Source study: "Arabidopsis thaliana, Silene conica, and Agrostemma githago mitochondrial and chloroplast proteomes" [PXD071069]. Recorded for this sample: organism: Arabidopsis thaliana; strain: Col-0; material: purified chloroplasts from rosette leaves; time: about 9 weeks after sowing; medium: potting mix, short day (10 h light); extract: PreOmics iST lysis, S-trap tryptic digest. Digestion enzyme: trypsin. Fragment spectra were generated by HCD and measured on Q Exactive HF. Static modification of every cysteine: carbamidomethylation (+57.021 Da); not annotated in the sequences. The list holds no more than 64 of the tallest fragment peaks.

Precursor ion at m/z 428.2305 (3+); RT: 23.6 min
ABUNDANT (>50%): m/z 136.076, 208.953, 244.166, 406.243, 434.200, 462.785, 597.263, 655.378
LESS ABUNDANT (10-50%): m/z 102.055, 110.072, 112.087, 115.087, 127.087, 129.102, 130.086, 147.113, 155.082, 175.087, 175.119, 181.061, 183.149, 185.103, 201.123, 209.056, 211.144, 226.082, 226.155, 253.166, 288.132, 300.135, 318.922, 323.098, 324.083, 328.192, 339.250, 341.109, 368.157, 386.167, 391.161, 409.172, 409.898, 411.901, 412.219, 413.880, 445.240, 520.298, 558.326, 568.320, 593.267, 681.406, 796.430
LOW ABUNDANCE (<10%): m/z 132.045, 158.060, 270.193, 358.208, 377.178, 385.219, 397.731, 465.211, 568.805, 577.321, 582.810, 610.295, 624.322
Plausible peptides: {"ENDIRPISNPK": "confident"}
Mods: none; Formula: C54H91N17O19; Calculated mass: 1281.6677 Da; Error: +1.5 ppm; Matched intensity: 43%; Cleavages seen: 10 of 10; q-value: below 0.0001; Measured neutral mass: 1281.670 Da
Peak identities:
102.055  a1
112.087  immonium R-NH3
129.102  y1-H2O
130.086  y1-NH3
147.113  y1
226.082  b2-H2O
226.155  y2-H2O
244.166  y2
328.192  y6^2
341.109  b3-H2O
358.208  y3
385.219  int. DIR
397.731  y7-NH3^2
406.243  y7^2
412.219  int. PISN
445.240  y4
462.785  y8^2
520.298  y9^2
558.326  y5
568.320  y10-H2O^2
568.805  y10-NH3^2
577.321  y10^2
610.295  b5-H2O
655.378  y6